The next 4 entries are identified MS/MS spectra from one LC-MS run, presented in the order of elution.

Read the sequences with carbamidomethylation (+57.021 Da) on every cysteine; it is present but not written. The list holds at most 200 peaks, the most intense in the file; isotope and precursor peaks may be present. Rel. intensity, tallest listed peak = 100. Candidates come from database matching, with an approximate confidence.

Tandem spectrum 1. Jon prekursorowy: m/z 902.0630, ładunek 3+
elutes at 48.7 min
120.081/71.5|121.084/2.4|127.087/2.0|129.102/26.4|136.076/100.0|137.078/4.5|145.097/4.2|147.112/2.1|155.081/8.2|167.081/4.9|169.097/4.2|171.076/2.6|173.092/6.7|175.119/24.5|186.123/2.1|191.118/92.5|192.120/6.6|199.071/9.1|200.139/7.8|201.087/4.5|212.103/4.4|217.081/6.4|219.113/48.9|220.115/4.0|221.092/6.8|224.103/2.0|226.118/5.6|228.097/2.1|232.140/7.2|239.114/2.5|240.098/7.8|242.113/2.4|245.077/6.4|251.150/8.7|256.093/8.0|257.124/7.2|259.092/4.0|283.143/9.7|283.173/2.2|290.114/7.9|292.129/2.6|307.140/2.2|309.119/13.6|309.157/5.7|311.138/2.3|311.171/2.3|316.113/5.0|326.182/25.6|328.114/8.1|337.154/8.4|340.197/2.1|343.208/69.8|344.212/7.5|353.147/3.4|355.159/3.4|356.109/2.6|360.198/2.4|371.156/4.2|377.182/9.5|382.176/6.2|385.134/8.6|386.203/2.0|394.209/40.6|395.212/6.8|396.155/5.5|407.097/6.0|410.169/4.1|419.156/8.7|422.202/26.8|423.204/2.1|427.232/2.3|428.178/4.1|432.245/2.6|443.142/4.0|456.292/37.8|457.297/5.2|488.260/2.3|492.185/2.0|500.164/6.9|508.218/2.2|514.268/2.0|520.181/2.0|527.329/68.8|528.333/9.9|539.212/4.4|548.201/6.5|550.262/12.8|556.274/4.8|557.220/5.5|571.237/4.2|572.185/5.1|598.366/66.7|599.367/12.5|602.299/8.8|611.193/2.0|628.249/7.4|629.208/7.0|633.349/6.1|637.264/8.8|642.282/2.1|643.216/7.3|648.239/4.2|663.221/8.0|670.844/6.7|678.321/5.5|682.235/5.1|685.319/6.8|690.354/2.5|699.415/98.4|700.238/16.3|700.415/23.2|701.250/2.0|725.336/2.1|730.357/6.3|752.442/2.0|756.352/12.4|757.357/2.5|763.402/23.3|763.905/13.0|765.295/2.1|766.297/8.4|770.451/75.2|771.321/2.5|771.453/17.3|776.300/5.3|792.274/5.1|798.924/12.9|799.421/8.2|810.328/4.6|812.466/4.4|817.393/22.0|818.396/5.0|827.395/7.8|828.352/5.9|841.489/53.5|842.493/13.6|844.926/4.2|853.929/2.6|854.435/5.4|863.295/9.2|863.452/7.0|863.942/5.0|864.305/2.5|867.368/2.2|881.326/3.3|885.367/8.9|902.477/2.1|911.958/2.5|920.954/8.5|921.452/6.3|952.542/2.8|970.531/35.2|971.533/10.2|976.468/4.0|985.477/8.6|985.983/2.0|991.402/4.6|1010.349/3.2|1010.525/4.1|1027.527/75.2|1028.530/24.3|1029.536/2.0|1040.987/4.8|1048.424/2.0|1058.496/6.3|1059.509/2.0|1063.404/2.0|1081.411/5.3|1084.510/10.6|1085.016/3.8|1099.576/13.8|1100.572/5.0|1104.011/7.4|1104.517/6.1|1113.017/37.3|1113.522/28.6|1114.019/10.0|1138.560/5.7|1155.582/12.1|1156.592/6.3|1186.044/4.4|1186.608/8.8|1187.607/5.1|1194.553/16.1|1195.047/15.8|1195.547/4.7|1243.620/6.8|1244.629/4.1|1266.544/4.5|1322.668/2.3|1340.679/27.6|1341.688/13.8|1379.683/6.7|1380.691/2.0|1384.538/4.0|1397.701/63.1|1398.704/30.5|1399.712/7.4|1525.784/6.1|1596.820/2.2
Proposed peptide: AFYGS[Phospho]EEDEAKGPGSEEAATAALPAR (0.99)
Marked peaks:
175.119: y1
343.208: y3
456.292: y4
527.329: y5
598.366: y6
699.415: y7
770.451: y8
841.489: y9
970.531: y10
1099.576: y11
1186.608: y12
1243.620: y13
1340.679: y14
670.844: y14^2+
1397.701: y15
1525.784: y16
763.402: y16^2+
1596.820: y17
798.924: y17^2+
920.954: y19^2+
985.477: y20^2+
219.113: b2
382.176: b3
326.182: y3-17
752.442: y8-18
1322.668: y14-18
1379.683: y15-18
690.354: y15-18^2+
854.435: y18-18^2+
911.958: y19-18^2+
976.468: y20-18^2+
1040.987: y21-18^2+
1084.510: y22-98^2+
1113.017: y23-98^2+
1194.553: y24-98^2+
508.218: b5-98
637.264: b6-98
766.297: b7-98
881.326: b8-98
1081.411: b10-98
191.118: a2
127.087: int. GP-28
145.097: int. AT-28
155.081: int. GP
169.097: int. PA
173.092: int. AT
186.123: int. KG
199.071: int. SE-18
200.139: int. AK
201.087: int. EA
212.103: int. GPG
217.081: int. SE
221.092: int. YG
224.103: int. PGS-18
242.113: int. PGS
245.077: int. ED
259.092: int. EE
283.143: int. FY-28
311.138: int. FY
316.113: int. DEA
340.197: int. KGPG
371.156: int. PGSE
386.203: int. EAKG
571.237: int. PGSEEA
120.081: Imm-F
136.076: Imm-Y
121.084: Imm-F 13C
137.078: Imm-Y 13C
192.120: a2 13C
220.115: b2 13C
344.212: y3 13C
457.297: y4 13C
528.333: y5 13C
599.367: y6 13C
700.415: y7 13C
763.905: y16^2+ 13C
771.453: y8 13C
799.421: y17^2+ 13C
842.493: y9 13C
921.452: y19^2+ 13C
971.533: y10 13C
985.983: y20^2+ 13C
1085.016: y22-98^2+ 13C
1100.572: y11 13C
1113.522: y23-98^2+ 13C
1114.019: y23-98^2+ 13C2
1187.607: y12 13C
1195.047: y24-98^2+ 13C
1195.547: y24-98^2+ 13C2
1244.629: y13 13C
1341.688: y14 13C
1380.691: y15-18 13C
1398.704: y15 13C
1399.712: y15 13C2

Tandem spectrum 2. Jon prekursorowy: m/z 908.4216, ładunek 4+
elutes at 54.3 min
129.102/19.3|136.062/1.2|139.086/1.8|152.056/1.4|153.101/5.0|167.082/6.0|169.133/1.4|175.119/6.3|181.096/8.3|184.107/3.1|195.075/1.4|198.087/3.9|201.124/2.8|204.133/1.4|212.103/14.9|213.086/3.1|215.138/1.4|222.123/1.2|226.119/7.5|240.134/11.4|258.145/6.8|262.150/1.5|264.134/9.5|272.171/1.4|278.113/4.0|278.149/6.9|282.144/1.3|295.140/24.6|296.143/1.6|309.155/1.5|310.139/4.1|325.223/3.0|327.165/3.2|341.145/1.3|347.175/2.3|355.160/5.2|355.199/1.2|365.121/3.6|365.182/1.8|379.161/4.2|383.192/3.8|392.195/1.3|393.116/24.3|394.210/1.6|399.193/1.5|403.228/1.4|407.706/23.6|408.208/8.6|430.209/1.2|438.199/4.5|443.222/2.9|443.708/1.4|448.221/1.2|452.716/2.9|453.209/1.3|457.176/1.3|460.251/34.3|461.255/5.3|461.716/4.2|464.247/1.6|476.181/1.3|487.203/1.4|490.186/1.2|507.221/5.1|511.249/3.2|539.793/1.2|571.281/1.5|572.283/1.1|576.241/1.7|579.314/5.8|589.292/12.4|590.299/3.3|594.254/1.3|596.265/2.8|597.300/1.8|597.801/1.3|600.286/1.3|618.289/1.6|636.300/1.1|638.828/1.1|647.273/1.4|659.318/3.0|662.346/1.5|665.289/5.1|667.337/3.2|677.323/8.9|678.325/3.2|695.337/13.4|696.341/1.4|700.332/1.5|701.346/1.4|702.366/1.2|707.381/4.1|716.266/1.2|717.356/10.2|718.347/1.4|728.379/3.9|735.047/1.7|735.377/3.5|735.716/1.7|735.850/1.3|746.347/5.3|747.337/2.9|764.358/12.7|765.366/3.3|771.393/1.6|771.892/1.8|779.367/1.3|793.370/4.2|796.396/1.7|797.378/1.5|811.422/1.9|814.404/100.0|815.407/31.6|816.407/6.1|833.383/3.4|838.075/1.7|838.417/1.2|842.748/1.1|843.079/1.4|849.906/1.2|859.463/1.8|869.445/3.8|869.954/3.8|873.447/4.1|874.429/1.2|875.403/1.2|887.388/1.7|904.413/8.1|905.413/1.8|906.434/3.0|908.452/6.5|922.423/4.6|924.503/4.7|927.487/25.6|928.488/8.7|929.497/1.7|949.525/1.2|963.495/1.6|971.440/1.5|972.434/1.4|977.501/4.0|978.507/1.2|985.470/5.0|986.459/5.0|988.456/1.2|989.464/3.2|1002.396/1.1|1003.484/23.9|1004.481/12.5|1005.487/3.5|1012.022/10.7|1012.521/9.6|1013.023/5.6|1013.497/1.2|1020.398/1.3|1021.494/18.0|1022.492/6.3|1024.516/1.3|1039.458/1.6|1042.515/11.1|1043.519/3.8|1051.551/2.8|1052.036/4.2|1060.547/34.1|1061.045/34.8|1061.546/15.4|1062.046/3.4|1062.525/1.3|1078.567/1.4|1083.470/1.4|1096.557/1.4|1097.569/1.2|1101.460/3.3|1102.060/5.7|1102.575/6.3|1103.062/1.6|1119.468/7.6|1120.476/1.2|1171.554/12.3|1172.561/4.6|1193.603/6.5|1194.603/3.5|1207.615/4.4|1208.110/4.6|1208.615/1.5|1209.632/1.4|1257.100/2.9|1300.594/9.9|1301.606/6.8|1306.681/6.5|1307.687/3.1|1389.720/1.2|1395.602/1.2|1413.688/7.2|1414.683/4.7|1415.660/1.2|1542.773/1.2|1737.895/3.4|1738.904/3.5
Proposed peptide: EKS[Phospho]PPDQSAVPNT[Phospho]PPSTPVKLEEDLPQEPTSR (0.85); alternatively EKSPPDQS[Phospho]AVPNT[Phospho]PPSTPVKLEEDLPQEPTSR (0.15)
Marked peaks (best match):
175.119: y1
262.150: y2
460.251: y4
589.292: y5
717.356: y6
814.404: y7
407.706: y7^2+
927.487: y8
464.247: y8^2+
1042.515: y9
1171.554: y10
1300.594: y11
1413.688: y12
771.393: y13^2+
1737.895: y15
869.445: y15^2+
963.495: y17^2+
1012.022: y18^2+
1060.547: y19^2+
838.075: y22^3+
258.145: b2
1020.398: b9
1119.468: b10
443.222: y4-17
571.281: y5-18
700.332: y6-17
796.396: y7-18
797.378: y7-17
399.193: y7-17^2+
1024.516: y9-18
1051.551: y19-18^2+
1052.036: y19-17^2+
1102.060: y20-98^2+
1207.615: y22-98^2+
240.134: b2-18
327.165: b3-98
636.300: b6-98
716.266: b6-18
764.358: b7-98
922.423: b9-98
1002.396: b9-18
461.716: b9-98^2+
1021.494: b10-98
1101.460: b10-18
511.249: b10-98^2+
184.107: int. PN-28
212.103: int. PN
213.086: int. PD
226.119: int. PQ
264.134: int. PPS-18
282.144: int. PPS
310.139: int. PPD
325.223: int. PVK
341.145: int. PDQ
355.160: int. PQE
355.199: int. SAVP
383.192: int. PPST
393.116: int. PNT[Phospho]
438.199: int. PPDQ
487.203: int. LEED
579.314: int. PPSTPV
596.265: int. PPDQSA
408.208: y7^2+ 13C
461.255: y4 13C
572.283: y5-18 13C
590.299: y5 13C
765.366: b7-98 13C
771.892: y13^2+ 13C
815.407: y7 13C
816.407: y7 13C2
838.417: y22^3+ 13C
869.954: y15^2+ 13C
928.488: y8 13C
929.497: y8 13C2
1012.521: y18^2+ 13C
1013.023: y18^2+ 13C2
1022.492: b10-98 13C
1043.519: y9 13C
1061.045: y19^2+ 13C
1061.546: y19^2+ 13C2
1062.046: y19^2+ 13C3
1120.476: b10 13C
1172.561: y10 13C
1208.110: y22-98^2+ 13C
1208.615: y22-98^2+ 13C2
1301.606: y11 13C
1414.683: y12 13C
1738.904: y15 13C

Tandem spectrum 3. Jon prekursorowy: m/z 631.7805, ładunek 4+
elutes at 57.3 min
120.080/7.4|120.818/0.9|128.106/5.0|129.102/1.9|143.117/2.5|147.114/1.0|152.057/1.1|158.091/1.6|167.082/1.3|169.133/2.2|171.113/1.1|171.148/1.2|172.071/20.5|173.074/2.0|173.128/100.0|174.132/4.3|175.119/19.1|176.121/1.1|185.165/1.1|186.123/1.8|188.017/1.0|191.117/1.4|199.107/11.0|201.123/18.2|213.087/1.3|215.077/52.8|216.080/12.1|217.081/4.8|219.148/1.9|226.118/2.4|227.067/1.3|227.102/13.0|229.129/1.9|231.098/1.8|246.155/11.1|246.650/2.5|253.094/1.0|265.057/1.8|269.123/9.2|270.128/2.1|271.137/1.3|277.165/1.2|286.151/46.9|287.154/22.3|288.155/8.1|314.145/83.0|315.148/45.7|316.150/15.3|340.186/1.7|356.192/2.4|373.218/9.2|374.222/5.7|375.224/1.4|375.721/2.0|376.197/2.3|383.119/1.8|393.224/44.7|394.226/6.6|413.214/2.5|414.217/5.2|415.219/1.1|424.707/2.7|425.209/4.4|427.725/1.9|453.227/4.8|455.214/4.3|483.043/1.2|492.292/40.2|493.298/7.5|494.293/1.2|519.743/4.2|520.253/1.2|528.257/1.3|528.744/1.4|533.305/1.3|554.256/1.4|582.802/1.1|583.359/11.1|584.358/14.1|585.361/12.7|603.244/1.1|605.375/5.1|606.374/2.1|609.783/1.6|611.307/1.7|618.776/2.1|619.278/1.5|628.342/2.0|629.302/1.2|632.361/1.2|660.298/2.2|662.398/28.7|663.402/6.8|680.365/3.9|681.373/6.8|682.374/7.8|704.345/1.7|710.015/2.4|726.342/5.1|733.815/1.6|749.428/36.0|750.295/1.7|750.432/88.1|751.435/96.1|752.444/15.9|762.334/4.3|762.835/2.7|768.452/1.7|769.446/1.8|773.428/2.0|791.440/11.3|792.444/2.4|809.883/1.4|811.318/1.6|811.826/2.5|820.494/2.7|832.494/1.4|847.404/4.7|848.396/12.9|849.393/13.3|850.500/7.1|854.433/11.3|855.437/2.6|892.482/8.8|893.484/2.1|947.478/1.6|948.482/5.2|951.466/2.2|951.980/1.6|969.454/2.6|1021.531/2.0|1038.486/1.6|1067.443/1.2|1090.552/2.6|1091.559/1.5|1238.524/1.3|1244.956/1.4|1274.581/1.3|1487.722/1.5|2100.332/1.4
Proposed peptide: SLPELDRDKS[Phospho]DS[Phospho]ETEGLVFAR (0.90); alternatively S[Phospho]LPELDRDKSDS[Phospho]ETEGLVFAR (0.05)
Marked peaks (best match):
175.119: y1
246.155: y2
393.224: y3
492.292: y4
246.650: y4^2+
605.375: y5
662.398: y6
791.440: y7
892.482: y8
1021.531: y9
201.123: b2
158.091: y1-17
229.129: y2-17
376.197: y3-17
773.428: y7-18
1090.552: y10-98
455.214: b8-17^2+
173.128: a2
340.186: int. LPE
726.342: int. PELDRD
120.080: Imm-F
174.132: a2 13C
176.121: y1 13C
394.226: y3 13C
493.298: y4 13C
606.374: y5 13C
663.402: y6 13C
792.444: y7 13C
893.484: y8 13C
1091.559: y10-98 13C

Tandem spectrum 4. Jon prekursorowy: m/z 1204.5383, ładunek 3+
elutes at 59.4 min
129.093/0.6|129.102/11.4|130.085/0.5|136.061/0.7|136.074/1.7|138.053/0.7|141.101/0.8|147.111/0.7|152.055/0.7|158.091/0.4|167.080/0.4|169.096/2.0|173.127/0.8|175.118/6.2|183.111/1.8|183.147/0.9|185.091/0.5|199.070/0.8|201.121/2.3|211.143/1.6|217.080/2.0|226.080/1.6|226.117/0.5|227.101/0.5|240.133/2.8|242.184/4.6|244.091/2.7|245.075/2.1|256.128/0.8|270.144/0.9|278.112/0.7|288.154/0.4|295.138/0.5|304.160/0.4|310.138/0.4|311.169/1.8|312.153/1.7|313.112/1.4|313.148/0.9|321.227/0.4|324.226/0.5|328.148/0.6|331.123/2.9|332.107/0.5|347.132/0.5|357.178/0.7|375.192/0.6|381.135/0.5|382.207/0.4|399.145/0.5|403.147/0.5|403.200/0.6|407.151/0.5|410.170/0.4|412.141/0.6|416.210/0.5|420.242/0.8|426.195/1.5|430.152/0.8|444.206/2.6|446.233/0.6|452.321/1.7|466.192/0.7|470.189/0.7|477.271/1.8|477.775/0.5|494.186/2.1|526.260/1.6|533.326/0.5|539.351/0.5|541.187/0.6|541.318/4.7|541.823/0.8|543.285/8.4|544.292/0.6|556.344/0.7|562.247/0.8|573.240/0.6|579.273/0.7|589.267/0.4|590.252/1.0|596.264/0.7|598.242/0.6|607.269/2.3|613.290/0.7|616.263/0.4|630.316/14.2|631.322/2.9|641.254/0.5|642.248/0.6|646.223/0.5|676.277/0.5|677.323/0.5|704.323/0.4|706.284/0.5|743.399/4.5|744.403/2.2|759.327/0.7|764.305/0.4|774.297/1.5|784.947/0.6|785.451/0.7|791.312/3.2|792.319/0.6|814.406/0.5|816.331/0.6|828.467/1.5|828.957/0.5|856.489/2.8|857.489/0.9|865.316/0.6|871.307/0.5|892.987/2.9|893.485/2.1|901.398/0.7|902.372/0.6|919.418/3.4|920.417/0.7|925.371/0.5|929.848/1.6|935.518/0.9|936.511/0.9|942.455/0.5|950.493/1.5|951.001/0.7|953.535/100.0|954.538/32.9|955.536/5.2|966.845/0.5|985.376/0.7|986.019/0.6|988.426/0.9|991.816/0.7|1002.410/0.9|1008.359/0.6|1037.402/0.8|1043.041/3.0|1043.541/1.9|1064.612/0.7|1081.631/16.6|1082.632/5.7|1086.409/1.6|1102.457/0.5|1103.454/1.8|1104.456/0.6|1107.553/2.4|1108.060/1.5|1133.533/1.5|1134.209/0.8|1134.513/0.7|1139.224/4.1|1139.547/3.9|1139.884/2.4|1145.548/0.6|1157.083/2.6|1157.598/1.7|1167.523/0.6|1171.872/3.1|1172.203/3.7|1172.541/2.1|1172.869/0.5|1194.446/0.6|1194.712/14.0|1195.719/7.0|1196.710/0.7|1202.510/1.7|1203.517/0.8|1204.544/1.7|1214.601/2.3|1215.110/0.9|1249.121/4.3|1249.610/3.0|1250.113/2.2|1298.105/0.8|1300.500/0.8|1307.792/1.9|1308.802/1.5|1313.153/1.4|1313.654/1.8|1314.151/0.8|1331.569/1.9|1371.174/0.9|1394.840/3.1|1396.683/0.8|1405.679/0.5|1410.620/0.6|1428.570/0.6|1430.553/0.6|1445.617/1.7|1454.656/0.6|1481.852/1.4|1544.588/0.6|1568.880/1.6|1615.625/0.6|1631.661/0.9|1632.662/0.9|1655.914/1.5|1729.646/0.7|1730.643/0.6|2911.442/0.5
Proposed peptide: ISENYS[Phospho]DKS[Phospho]DVENADESSSSILKPLISPAAER (0.98)
Marked peaks:
175.118: y1
304.160: y2
375.192: y3
446.233: y4
543.285: y5
630.316: y6
743.399: y7
856.489: y8
953.535: y9
477.271: y9^2+
1081.631: y10
541.318: y10^2+
1194.712: y11
1307.792: y12
1394.840: y13
1481.852: y14
1568.880: y15
784.947: y15^2+
1655.914: y16
828.467: y16^2+
892.987: y17^2+
950.493: y18^2+
986.019: y19^2+
1043.041: y20^2+
1107.553: y21^2+
1157.083: y22^2+
1214.601: y23^2+
1298.105: y24^2+
201.121: b2
444.206: b4
607.269: b5
158.091: y1-17
357.178: y3-18
526.260: y5-17
613.290: y6-17
935.518: y9-18
1064.612: y10-17
1249.121: y24-98^2+
1313.153: y25-98^2+
183.111: b2-18
312.153: b3-18
426.195: b4-18
589.267: b5-18
590.252: b5-17
676.277: b6-98
791.312: b7-98
919.418: b8-98
1086.409: b9-98
1300.500: b11-98
1729.646: b15-98
865.316: b15-98^2+
929.848: b16-98^2+
173.127: a2
416.210: a4
579.273: a5
1171.872: precursor-98^3+
141.101: int. PA-28
167.080: int. SP-18
169.096: int. PA
183.147: int. PL-28
185.091: int. SP
199.070: int. SE-18
211.143: int. PL
217.080: int. SE
226.080: int. EN-18
240.133: int. PAA
242.184: int. LK
244.091: int. EN
245.075: int. DE
256.128: int. SPA
270.144: int. SSI-18
278.112: int. NY
288.154: int. SSI
313.112: int. SEN-18
324.226: int. PLI
331.123: int. SEN
332.107: int. DES
407.151: int. ENY
430.152: int. ENAD
452.321: int. ILKP
494.186: int. SENY
136.074: Imm-Y
477.775: y9^2+ 13C
541.823: y10^2+ 13C
544.292: y5 13C
631.322: y6 13C
744.403: y7 13C
785.451: y15^2+ 13C
792.319: b7-98 13C
857.489: y8 13C
893.485: y17^2+ 13C
920.417: b8-98 13C
951.001: y18^2+ 13C
954.538: y9 13C
955.536: y9 13C2
1043.541: y20^2+ 13C
1082.632: y10 13C
1108.060: y21^2+ 13C
1172.203: precursor-98^3+ 13C
1172.541: precursor-98^3+ 13C2
1172.869: precursor-98^3+ 13C3
1195.719: y11 13C
1215.110: y23^2+ 13C
1308.802: y12 13C
1313.654: y25-98^2+ 13C
1314.151: y25-98^2+ 13C2
1730.643: b15-98 13C

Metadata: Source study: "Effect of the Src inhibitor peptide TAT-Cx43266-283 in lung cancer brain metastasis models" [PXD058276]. organism=Mus musculus. The study tests whether the Src inhibitor peptide TAT-Cx43266-283 acts against lung cancer brain metastasis, using cancer stem cells from the murine LLC lung cancer line in vitro and as intracranial implants in immunocompetent mice. Phosphoproteomics of cells or brain tumour tissue was used to find signalling pathways changed by the peptide. Sample details: extract: phosphopeptides (titanium dioxide enrichment). For digestion, trypsin was used. Note that the instrument was Q Exactive.